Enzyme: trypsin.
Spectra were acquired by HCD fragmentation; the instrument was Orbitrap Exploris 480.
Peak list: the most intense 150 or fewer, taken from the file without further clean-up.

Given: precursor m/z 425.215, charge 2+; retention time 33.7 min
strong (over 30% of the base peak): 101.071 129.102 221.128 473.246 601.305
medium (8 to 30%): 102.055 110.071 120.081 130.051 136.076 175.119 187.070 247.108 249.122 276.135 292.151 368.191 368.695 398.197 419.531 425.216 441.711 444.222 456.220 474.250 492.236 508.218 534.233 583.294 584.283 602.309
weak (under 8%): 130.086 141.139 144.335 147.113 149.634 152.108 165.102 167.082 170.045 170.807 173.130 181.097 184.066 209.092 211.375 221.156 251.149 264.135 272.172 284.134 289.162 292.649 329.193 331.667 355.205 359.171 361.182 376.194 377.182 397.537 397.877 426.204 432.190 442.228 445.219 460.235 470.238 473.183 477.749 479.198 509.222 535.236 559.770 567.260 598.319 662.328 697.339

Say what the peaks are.
175.12 is y1, 289.16 is y2, 376.19 is y3, 473.25 is y4, 601.31 is y5, 249.12 is b2, 377.18 is b3, 583.29 is y5-H2O, 584.28 is y5-NH3, 292.15 is y5-H2O^2, 359.17 is b3-H2O, 456.22 is b4-H2O, 221.13 is a2, 425.22 is parent^2, 276.14 is int(FQ), 101.07 is immonium Q, 120.08 is immonium F, 474.25 is y4 13C, 602.31 is y5 13C

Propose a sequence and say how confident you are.
1) TFQPSNR (confidence 0.99)

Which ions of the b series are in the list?
b2 and b3.